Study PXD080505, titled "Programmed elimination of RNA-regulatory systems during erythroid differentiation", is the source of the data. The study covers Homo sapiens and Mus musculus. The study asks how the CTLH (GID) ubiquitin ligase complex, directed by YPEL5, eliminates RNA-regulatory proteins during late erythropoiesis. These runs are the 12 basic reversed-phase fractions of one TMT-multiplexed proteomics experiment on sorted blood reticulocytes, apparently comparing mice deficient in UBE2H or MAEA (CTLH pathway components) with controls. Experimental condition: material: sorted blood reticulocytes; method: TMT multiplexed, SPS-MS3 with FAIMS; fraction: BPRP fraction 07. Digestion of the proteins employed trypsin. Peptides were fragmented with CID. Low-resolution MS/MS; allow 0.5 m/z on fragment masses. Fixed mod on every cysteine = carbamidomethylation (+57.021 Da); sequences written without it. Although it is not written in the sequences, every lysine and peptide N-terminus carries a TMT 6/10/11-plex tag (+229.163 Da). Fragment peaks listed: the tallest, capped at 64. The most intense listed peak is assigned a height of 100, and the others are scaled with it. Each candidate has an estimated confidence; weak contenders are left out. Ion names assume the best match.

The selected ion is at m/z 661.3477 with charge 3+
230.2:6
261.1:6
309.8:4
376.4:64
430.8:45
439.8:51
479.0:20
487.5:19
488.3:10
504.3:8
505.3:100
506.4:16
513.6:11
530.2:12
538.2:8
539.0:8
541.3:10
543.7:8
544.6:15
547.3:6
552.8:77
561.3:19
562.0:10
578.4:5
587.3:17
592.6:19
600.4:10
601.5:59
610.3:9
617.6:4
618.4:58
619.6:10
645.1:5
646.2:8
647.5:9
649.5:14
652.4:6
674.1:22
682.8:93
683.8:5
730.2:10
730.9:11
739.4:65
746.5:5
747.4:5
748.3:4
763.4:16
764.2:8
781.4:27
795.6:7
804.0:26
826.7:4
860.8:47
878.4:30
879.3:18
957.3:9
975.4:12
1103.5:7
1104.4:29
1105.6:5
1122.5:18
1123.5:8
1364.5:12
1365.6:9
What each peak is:
- 376.4: y1
- 505.3: y2
- 618.4: y3
- 309.8: y3++
- 781.4: y4
- 878.4: y5
- 439.8: y5++
- 513.6: y6++
- 1122.5: y7
- 530.2: b4
- 645.1: b5
- 430.8: b7++
- 957.3: b8
- 479.0: b8++
- 1104.4: b9
- 552.8: b9++
- 601.5: b10++
- 1364.5: b11
- 682.8: b11++
- 739.4: b12++
- 804.0: b13++
- 600.4: y3-H2O
- 763.4: y4-H2O
- 543.7: b9-H2O++
- 506.4: y2 13C
- 619.6: y3 13C
- 764.2: y4-H2O 13C
- 879.3: y5 13C
- 1123.5: y7 13C
- 1365.6: b11 13C
Potential peptides:
#1 VGSGDTNN[Ammonia-loss]FPYLEK | leaning, 70%
#2 VGSGDTN[Ammonia-loss]NFPYLEK | doubtful, 5%
The peaks do not settle the modification site.
Measured neutral mass: 1981.021 Da